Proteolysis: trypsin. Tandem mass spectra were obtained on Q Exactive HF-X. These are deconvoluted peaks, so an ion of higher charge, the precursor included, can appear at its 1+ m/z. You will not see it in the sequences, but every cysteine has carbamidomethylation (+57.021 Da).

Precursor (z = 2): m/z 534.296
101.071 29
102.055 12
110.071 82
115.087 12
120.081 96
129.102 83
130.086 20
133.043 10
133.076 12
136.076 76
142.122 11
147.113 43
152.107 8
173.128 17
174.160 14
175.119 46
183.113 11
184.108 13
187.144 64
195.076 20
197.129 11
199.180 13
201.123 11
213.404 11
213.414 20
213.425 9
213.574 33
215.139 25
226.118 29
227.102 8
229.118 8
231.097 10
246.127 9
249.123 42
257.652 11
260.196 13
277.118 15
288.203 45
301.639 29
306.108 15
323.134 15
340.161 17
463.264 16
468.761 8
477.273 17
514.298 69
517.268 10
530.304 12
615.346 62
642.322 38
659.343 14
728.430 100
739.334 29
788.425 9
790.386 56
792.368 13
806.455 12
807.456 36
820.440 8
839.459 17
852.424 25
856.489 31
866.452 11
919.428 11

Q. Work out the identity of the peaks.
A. 728.430 y6 | 514.298 y4 | 615.346 y5 | 175.119 y1 | 288.203 y2 | 856.489 y7 | 101.071 immonium Q | 195.076 b2-17 | 477.273 y8^2 | 839.459 y7-17 | 340.161 b3 | 323.134 b3-17 | 184.108 a2 | 102.055 immonium E | 257.652 y4^2 | 468.761 y8-17^2

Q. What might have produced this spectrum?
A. NPQLTPELR (99%)

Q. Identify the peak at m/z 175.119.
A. What appears at m/z 175.119 is y1, namely the last residue (R), charge 1+.

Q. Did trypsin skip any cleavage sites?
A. There are none.

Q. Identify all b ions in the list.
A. b3.

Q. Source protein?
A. Amyloid beta precursor like protein 1 (XELAEV_18038027mg, A0A974HAR0), residues 534 to 542 (other genes whose proteins hold it: 2).